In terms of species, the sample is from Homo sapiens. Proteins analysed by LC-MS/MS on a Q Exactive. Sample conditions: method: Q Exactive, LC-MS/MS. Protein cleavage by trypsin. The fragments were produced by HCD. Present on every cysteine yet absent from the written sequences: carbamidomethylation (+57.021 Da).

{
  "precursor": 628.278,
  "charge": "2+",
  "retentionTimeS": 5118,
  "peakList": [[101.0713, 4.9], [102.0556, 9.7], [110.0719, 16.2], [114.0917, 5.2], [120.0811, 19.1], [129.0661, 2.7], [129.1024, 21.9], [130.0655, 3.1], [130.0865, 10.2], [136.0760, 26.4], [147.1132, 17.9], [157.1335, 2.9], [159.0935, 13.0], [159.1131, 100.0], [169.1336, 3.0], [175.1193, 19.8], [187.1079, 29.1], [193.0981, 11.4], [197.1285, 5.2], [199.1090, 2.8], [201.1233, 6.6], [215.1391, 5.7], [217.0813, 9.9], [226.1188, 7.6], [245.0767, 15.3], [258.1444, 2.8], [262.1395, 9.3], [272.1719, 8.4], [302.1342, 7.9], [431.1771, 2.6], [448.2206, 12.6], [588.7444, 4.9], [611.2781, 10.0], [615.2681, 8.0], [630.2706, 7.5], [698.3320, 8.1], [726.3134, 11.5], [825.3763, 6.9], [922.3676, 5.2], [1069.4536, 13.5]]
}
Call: SVDEVN(+0.98)YWDK
Confidence in the match: 99%
Chemical formula: C56H78N12O21
Bonds covered: 8 of 9
Organism: Homo sapiens
Precursor neutral mass: 1254.541 Da
Order not shown by the fragments: S1-V2
Ions assigned: immonium E at 102.0556; y1-H2O at 129.1024; y1-NH3 at 130.0865; immonium Y at 136.0760; y1 at 147.1132; immonium W at 159.0935; a2 at 159.1131; b2 at 187.1079; DE-CO internal at 217.0813; DE internal at 245.0767; y2 at 262.1395; b3 at 302.1342; b4 at 431.1771; y3 at 448.2206; y4 at 611.2781; y5 at 726.3134; y6 at 825.3763; y8 at 1069.4536